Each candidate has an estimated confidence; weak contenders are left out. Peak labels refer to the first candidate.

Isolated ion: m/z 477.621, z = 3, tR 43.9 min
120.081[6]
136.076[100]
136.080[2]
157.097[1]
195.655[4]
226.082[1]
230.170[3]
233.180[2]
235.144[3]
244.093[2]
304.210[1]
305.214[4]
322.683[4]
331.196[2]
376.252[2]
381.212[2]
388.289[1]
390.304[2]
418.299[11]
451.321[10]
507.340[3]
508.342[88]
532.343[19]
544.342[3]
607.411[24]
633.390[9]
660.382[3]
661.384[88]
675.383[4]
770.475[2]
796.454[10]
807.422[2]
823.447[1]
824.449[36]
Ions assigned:
y1 +K(+304.21): 451.321
y2 +G: 508.342
y3 +V: 607.411
y3 2+: 304.210
y4 +Y: 770.475
b1 +(+304.21)-I: 418.299
b2 +N: 532.343
b3 +E: 661.384
b4 +Y: 824.449
b4-NH3: 807.422
a1: 390.304
a3: 633.390
a4: 796.454
int. VG: 157.097
int. NE-H2O: 226.082
int. NE: 244.093
immonium Y: 136.076
intact tag: 305.214
Call: (+304.21)-INEYVGK(+304.21)
How sure: 99%
Lower-ranked matches: none in contention
PTMs: a TMTpro tag on the N-terminus and a TMTpro tag on K7; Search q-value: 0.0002; Measured neutral mass: 1429.841 Da

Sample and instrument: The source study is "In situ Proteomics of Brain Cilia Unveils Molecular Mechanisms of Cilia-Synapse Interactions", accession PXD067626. Sample source (organism): Mus musculus. Conditions of this sample: extract: streptavidin-enriched biotinylated proteins; fraction: fraction 6. Proteins were proteolysed with trypsin. Acquired with HCD fragmentation.